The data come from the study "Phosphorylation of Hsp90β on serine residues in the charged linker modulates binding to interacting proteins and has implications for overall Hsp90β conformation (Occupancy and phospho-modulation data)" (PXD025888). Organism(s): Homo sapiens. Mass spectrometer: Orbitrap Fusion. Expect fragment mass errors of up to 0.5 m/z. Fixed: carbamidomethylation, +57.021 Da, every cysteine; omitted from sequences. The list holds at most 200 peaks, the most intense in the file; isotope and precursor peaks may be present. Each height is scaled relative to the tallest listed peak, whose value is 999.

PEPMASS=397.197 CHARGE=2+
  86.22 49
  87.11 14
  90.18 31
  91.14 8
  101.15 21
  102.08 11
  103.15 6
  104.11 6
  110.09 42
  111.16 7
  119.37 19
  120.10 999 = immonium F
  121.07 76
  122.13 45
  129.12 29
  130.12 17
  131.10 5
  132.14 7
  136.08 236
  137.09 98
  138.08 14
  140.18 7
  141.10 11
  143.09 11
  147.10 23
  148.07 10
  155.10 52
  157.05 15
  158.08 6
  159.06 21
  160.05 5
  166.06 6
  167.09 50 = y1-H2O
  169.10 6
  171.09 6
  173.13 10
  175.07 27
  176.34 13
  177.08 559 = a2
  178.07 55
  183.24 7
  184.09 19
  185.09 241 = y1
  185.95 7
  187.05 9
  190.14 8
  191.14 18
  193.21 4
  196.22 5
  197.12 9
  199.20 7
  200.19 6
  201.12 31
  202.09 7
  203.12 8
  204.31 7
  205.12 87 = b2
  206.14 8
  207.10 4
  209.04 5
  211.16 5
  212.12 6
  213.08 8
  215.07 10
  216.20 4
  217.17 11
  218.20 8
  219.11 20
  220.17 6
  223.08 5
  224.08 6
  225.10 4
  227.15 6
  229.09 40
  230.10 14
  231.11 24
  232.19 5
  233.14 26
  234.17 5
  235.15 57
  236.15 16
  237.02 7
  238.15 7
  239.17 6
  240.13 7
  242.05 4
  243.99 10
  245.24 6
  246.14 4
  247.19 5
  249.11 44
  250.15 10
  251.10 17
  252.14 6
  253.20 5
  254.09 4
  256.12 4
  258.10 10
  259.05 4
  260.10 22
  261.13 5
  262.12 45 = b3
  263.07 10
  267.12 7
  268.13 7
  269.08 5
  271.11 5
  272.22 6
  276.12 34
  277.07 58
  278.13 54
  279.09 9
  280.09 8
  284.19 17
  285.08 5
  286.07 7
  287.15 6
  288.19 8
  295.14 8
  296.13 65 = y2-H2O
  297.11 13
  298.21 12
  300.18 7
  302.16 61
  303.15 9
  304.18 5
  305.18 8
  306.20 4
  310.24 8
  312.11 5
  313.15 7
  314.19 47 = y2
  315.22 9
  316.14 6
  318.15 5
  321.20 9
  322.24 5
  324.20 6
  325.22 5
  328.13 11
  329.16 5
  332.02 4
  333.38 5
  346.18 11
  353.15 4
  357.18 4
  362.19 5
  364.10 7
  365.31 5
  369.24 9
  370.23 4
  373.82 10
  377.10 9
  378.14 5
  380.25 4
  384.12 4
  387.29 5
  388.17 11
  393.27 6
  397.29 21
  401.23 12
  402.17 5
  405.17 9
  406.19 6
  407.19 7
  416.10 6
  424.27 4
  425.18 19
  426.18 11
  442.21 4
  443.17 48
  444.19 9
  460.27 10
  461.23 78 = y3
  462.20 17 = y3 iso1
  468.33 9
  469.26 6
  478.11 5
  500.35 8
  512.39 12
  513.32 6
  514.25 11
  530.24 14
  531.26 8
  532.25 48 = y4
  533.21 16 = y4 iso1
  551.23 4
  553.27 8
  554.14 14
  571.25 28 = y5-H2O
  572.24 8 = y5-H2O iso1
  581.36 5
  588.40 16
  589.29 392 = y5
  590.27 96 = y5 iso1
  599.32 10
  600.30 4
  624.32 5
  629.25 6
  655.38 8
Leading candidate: GFGAFER(+10.01)
Conf.: 0.99
Alternatives: n/a
Elemental formula: C30[13C]6H50N6[15N]4O10
Calculated mass: 792.3794 Da
Bonds covered: 5 of 6
Stretches of unproven order: G1-F2